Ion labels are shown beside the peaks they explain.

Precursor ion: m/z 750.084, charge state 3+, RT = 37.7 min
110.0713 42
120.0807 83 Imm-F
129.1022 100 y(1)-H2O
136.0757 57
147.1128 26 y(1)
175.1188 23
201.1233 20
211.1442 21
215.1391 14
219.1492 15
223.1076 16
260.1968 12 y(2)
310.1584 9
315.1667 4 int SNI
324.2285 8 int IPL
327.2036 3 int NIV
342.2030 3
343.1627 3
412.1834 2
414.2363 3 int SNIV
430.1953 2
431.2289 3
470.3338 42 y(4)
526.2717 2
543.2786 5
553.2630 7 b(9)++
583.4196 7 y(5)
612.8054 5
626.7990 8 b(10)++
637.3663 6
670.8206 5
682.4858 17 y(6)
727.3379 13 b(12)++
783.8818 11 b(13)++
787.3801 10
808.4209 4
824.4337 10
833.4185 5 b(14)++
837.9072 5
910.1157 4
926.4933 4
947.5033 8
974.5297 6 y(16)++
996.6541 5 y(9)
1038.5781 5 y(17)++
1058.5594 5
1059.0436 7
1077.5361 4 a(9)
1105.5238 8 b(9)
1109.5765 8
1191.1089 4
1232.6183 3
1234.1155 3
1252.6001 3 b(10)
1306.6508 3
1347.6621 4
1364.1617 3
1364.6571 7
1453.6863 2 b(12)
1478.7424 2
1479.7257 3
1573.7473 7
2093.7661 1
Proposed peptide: ATKEDRFQEFSNIVIPLIK (99%)
PTMs: none
Bonds covered: 10 of 18
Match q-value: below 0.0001
Source protein: Proteasome adapter and scaffold protein ECM29 (ECPAS, Q5VYK3)
Location: 1645-1663
Organism: Homo sapiens

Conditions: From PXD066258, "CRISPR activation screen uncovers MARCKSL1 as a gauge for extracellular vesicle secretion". Sample organism: Homo sapiens. The proteins had been digested by trypsin. Frag. method: HCD.